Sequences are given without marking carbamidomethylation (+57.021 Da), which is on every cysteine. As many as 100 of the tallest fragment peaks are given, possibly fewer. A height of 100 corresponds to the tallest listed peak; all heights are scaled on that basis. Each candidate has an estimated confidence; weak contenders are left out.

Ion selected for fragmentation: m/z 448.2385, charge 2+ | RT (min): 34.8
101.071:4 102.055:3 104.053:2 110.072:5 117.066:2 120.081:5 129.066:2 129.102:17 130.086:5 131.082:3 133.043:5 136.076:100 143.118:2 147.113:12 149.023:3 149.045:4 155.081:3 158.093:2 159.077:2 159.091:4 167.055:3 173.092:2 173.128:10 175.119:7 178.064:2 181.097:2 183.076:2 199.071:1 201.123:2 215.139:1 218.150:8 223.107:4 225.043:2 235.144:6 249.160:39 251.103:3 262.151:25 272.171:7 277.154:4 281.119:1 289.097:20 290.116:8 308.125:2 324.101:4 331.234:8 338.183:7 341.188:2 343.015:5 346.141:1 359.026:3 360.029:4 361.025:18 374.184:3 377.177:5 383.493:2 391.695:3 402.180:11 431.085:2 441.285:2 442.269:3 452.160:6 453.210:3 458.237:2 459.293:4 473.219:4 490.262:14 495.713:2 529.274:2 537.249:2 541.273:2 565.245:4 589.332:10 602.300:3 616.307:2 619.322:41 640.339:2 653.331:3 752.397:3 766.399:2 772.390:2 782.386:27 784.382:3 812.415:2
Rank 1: LYCQIAK
P(correct): 99%
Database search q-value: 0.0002; Precursor neutral mass: 894.462 Da
Explained peaks:
m/z 136.076: imm. Y
m/z 619.322: y5
m/z 249.160: a2
m/z 782.386: y6
m/z 289.097: int CQ
m/z 129.102: y1-H2O
m/z 147.113: y1
m/z 402.180: int CQI
m/z 218.150: y2
m/z 331.234: y3
m/z 452.160: int YCQ
m/z 130.086: y1-NH3
m/z 133.043: imm. C(cam)
m/z 473.219: int CQIA
m/z 324.101: int YC
m/z 459.293: y4
m/z 101.071: imm. Q
m/z 277.154: b2
m/z 565.245: b4
m/z 602.300: y5-NH3
m/z 442.269: y4-NH3
m/z 391.695: y6²⁺
m/z 201.123: y2-NH3
m/z 537.249: a4
m/z 441.285: y4-H2O

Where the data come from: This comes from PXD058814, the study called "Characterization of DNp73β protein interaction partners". The biological source of the sample is Homo sapiens. Sample conditions: strain: Saos-2; material: cells; genotype: adenoviral overexpression of DNp73beta; extract: co-immunoprecipitate. Digested with trypsin. For these measurements the instrument was Q Exactive HF and fragmentation was done by HCD.